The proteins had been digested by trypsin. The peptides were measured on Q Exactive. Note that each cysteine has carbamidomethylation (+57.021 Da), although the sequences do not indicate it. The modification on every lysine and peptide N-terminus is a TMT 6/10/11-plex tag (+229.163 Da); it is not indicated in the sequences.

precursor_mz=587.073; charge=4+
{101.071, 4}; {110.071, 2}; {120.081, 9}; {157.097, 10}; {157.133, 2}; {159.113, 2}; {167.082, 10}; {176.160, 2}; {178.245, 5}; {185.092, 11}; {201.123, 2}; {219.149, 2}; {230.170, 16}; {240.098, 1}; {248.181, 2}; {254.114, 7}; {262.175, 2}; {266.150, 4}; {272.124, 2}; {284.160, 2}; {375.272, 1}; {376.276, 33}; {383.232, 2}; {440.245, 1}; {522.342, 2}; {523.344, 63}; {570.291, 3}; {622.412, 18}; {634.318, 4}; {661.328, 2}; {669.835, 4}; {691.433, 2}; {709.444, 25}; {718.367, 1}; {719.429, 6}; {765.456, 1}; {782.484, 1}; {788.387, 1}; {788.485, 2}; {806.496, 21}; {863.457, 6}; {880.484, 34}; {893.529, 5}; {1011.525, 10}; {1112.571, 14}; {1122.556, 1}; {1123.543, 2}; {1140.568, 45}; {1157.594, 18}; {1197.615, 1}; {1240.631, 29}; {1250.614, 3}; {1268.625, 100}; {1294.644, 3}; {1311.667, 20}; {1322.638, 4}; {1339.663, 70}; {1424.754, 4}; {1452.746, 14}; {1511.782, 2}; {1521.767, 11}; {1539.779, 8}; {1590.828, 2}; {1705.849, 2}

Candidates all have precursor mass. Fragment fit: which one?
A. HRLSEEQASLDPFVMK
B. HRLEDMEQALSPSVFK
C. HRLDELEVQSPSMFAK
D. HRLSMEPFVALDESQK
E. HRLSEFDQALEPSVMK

Option: B; peptide: HRLEDMEQALSPSVFK.

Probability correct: 0.99
Peak identities: 1268.625 b8 | 1339.663 b9 | 523.344 y2 | 1140.568 b7 | 880.484 b5 | 376.276 y1 | 1240.631 a8 | 709.444 y4 | 806.496 y5 | 1311.667 a9 | 622.412 y3 | 230.170 whole tag | 1112.571 a7 | 1452.746 b10 | 185.092 internal SP | 1521.767 b11-H2O | 157.097 internal SP-CO | 1011.525 b6 | 167.082 internal SP-H2O | 120.081 immonium F | 1539.779 b11 | 254.114 internal SPS-H2O | 863.457 b5-NH3 | 893.529 y6 | 101.071 immonium Q | 1424.754 a10 | 1322.638 b9-NH3 | 266.150 internal PSV-H2O | 1250.614 b8-H2O | 110.071 immonium H | 383.232 b4(2+) | 691.433 y4-H2O | 1705.849 b13-H2O | 788.485 y5-H2O | 284.160 internal PSV | 661.328 b9-H2O(2+) | 1123.543 b7-NH3 | 1511.782 a11 | 262.175 y2(2+) | 272.124 internal SPS | 201.123 internal LS | 765.456 b4 | 718.367 b10-NH3(2+) | 1122.556 b7-H2O